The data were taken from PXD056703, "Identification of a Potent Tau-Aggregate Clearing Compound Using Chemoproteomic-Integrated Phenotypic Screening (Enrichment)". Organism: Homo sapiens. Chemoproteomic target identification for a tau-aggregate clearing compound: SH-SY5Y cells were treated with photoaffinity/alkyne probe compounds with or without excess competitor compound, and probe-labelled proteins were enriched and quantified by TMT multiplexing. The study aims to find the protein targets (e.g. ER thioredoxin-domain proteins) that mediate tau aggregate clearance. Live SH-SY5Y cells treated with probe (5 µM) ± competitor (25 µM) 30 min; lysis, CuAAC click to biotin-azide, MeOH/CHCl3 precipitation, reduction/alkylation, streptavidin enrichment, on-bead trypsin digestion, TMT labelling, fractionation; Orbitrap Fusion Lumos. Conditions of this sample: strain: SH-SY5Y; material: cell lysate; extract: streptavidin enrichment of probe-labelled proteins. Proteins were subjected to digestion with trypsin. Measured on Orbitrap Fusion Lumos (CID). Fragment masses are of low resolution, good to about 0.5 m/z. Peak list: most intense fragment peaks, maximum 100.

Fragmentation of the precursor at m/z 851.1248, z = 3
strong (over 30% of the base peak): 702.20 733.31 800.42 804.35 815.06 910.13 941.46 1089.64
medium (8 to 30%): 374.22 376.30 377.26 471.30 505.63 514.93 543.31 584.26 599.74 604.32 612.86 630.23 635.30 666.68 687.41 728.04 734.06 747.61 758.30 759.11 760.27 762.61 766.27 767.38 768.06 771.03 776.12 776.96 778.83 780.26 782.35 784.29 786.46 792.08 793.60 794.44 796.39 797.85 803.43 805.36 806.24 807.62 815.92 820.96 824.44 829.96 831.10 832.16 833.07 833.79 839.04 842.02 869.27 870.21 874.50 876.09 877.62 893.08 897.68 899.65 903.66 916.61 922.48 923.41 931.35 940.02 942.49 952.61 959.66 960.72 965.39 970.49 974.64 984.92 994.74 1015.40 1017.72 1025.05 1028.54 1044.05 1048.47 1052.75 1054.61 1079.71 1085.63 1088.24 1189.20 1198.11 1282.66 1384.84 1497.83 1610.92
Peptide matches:
1. [TMT6plex]-LNLTEVEGLADLIHAETEAQR	99%
Calculated monoisotopic mass: 2550.3492 Da; Precursor error: +1.3 ppm; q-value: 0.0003; Source protein: 5-taurinomethyluridine-[tRNA] synthase subunit GTPB3, mitochondrial (GTPBP3, Q969Y2); Residues: 153-173; Species: Homo sapiens; Measured neutral mass: 2550.353 Da; Residues the ladder does not order: L1-N2, L3-E5, V6-E7, L9-A10, A19-Q20
Matched peaks: 374.22 -> y3 +AQR | 604.32 -> y5 +TE | 733.31 -> y6 +E | 804.35 -> y7 +A | 941.46 -> y8 +H | 471.30 -> y8++ | 1054.61 -> y9 +I | 584.26 -> y10++ +L | 1282.66 -> y11 +D | 734.06 -> y13++ +LA | 762.61 -> y14++ +G | 1048.47 -> y19++ | 800.42 -> b5 | 1028.54 -> b7 +VE | 1085.63 -> b8 +G | 635.30 -> b10++ +LA | 1497.83 -> b12 +DL | 1610.92 -> b13 +I | 874.50 -> b14++ +H | 910.13 -> b15++ +A | 974.64 -> b16++ +E | 1025.05 -> b17++ +T | 1089.64 -> b18++ +E | 1189.20 -> b20++ +AQ | 923.41 -> y8-H2O | 805.36 -> y7 13C | 942.49 -> y8 13C